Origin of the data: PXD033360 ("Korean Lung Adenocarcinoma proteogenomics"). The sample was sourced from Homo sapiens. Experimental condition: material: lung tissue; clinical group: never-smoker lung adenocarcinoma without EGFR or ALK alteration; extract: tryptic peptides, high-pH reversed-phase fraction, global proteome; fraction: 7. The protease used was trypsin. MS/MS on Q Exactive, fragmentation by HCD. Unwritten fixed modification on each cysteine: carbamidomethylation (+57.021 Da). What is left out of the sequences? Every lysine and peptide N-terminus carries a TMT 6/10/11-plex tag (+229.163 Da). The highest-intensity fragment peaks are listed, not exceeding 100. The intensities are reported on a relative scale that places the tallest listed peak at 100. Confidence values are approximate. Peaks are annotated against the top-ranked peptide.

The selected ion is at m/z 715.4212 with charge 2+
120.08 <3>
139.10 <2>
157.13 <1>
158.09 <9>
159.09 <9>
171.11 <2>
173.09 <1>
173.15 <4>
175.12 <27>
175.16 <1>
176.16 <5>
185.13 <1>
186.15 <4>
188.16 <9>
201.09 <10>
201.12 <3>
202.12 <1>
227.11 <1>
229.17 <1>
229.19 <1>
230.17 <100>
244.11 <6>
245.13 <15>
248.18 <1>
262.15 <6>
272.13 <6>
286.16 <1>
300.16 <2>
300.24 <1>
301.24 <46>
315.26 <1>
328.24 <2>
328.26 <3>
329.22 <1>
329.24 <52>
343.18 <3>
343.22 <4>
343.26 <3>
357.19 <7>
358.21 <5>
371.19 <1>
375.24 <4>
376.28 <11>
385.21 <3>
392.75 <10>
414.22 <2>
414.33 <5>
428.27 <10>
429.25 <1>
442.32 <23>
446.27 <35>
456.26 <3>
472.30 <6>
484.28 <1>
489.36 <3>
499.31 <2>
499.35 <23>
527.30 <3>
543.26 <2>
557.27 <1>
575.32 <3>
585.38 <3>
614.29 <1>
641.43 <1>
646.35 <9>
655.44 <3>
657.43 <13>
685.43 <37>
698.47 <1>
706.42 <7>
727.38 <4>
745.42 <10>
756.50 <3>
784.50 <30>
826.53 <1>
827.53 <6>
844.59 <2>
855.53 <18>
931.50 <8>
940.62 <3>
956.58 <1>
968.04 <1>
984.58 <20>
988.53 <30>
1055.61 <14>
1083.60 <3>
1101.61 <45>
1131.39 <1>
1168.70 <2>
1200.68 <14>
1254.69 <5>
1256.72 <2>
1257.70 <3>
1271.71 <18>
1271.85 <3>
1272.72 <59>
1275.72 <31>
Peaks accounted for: 175.12 y1 +R, 262.15 y2 +S, 375.24 y3 +L, 446.27 y4 +A, 575.32 y5 +E, 646.35 y6 +A, 745.42 y7 +V, 931.50 y8 +W, 988.53 y9 +G, 1101.61 y10 +L, 329.24 b1 +V, 442.32 b2 +L, 499.35 b3 +G, 685.43 b4 +W, 784.50 b5 +V, 855.53 b6 +A, 984.58 b7 +E, 1055.61 b8 +A, 1168.70 b9 +L, 158.09 y1-NH3, 245.13 y2-NH3, 358.21 y3-NH3, 428.27 y4-H2O, 429.25 y4-NH3, 1083.60 y10-H2O, 301.24 a1, 414.33 a2, 657.43 a4, 756.50 a5, 956.58 a7, 706.42 parent-H2O++, 157.13 internal AL-CO, 171.11 internal LG, 173.09 internal AE-CO, 185.13 internal AL, 201.09 internal AE, 201.12 internal LS, 244.11 internal GW, 272.13 internal AEA, 286.16 internal WV, 300.16 internal VAE, 343.18 internal GWV, 357.19 internal LGW, 371.19 internal VAEA, 385.21 internal AEAL, 414.22 internal GWVA, 456.26 internal LGWV, 159.09 imm(W), 230.17 intact tag
Sequences that fit:
1. VLGWVAEALSR [firm, 99%]
Modified residues: only the fixed ones; Chemical formula: C63[13C]4H109N16[15N]O17; Precursor mass error: -0.9 ppm; Intensity explained: 73%; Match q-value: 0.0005; Species: Homo sapiens; Measured neutral mass: 1428.828 Da